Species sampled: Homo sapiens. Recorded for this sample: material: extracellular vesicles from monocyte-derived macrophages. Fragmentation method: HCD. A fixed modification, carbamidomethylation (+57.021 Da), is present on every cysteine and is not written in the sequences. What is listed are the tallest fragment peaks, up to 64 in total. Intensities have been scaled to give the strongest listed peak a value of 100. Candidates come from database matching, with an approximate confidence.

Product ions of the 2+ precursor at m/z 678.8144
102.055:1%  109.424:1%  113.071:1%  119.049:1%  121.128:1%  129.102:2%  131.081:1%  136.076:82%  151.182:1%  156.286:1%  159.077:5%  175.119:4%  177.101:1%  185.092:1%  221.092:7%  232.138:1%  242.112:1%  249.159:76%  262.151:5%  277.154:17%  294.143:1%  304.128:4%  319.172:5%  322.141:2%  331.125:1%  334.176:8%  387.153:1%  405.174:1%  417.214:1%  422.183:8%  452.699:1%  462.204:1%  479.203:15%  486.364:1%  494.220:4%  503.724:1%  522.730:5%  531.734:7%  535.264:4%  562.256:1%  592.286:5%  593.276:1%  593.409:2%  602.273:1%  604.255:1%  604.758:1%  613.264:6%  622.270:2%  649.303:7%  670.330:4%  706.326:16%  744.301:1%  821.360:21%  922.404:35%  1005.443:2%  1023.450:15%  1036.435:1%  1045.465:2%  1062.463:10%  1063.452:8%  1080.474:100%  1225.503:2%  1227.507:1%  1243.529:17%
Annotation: 131.081 = int(GT-CO), 136.076 = Y immonium, 159.077 = int(GT), 221.092 = int(YG), 232.138 = y(2), 249.159 = a(2), 277.154 = b(2), 304.128 = int(YGT-H2O), 319.172 = y(3), 322.141 = int(YGT), 331.125 = int(TDN), 334.176 = b(3), 417.214 = b(4)-H2O, 452.699 = y(8)-H2O^2, 479.203 = y(4), 531.734 = y(10)-H2O^2, 592.286 = y(5), 613.264 = y(11)-H2O^2, 622.270 = y(11)^2, 706.326 = y(6), 821.360 = y(7), 922.404 = y(8), 1005.443 = y(9)-H2O, 1023.450 = y(9), 1062.463 = y(10)-H2O, 1063.452 = y(10)-NH3, 1080.474 = y(10), 1243.529 = y(11)
Best candidate: IYGTTDNLCSRG
Estimated confidence: confident, 99%
Mods: only the fixed ones
Precursor error: +0.2 ppm
Share of listed intensity explained: 86%
Source protein: Macrophage mannose receptor 1 (MRC1, P22897)
Residues: 141-152
Neutral mass: 1355.614 Da